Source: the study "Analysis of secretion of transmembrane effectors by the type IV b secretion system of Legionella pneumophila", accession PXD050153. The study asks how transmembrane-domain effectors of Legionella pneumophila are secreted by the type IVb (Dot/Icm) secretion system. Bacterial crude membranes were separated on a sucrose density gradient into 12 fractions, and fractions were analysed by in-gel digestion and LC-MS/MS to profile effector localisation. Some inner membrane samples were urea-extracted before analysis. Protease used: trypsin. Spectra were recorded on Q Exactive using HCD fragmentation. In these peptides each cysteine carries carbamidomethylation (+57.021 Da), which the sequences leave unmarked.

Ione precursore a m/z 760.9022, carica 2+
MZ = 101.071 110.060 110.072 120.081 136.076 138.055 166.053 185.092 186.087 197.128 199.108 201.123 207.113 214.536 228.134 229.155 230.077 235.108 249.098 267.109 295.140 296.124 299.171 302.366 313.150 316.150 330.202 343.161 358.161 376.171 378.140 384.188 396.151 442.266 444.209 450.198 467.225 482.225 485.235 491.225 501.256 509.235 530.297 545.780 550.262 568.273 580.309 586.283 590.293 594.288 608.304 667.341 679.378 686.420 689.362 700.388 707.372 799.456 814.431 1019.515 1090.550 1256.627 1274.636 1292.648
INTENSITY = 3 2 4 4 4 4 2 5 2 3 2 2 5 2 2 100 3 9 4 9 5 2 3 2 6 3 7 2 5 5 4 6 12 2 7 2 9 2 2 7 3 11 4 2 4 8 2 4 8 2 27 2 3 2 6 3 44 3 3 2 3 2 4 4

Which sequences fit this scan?
EHEIVVPSQATTPL
Probability: 99%
Runners-up: none

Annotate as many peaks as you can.
229.16 y2
707.37 b6
608.30 b5
396.15 b3
509.24 b4
267.11 b2
590.29 b5-H2O
491.23 b4-H2O
330.20 y3
313.15 int(PSQ)
384.19 int(PSQA)
689.36 b6-H2O
295.14 int(PSQ-H2O)
185.09 int(PS)
1292.65 b12
586.28 int(PSQATT)
378.14 b3-H2O
110.07 immonium H
1274.64 b12-H2O
249.10 b2-H2O
814.43 y8
101.07 immonium Q
1090.55 b10
501.26 b9-H2O++
679.38 a6
197.13 int(VP)
580.31 a5
199.11 int(TP)
545.78 b10++
485.24 int(PSQAT)
1019.52 b9

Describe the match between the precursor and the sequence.
The mass error is +1.1 ppm, as the calculated m/z is 760.9014.